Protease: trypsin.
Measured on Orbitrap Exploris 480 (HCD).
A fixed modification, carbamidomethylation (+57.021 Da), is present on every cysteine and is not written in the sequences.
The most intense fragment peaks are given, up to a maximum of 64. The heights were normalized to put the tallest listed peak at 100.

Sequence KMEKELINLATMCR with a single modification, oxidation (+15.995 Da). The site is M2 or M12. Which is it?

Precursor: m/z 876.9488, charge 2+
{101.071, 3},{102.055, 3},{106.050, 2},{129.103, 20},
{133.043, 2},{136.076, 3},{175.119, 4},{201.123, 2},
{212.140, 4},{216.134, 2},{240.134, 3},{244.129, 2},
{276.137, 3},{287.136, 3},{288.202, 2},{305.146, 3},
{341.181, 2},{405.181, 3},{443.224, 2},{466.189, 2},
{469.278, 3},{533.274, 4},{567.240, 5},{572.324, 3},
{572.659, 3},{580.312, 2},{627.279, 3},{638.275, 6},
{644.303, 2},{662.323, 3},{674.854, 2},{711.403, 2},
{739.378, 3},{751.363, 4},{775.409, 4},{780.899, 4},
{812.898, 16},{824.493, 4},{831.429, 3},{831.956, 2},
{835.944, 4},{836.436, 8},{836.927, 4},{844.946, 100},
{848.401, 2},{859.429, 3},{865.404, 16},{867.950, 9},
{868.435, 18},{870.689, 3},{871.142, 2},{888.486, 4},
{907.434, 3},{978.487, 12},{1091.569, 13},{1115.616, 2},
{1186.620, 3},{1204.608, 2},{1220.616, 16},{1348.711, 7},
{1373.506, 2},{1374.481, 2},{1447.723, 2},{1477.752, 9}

The site is M2, and the peptide is written KM(+15.99)EKELINLATMCR. What is seen for y7 at 865.404, y9 at 1091.569 and y10 at 1220.616 fits M2 and does not fit M12.

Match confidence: 0.99
Marked peaks:
- parent-64^2, 844.95
- parent-17^2, 868.44
- y13^2, 812.90
- y7, 865.40
- y10, 1220.62
- y9, 1091.57
- y8, 978.49
- parent-18^2, 867.95
- y12, 1477.75
- y11, 1348.71
- y5, 638.28
- y4, 567.24
- b7-64, 824.49
- y1, 175.12
- y13-64^2, 780.90
- y6, 751.36
- b7, 888.49
- b6, 775.41
- b2-64, 212.14
- b4, 533.27
- b2, 276.14
- immonium E, 102.06
- b4-64, 469.28
- b3, 405.18
- b5, 662.32
- y12^2, 739.38
- b6-64, 711.40
- y3, 466.19
- b5-18, 644.30
- immonium C(cam), 133.04
- y11^2, 674.85
- b9, 1115.62
- b3-64, 341.18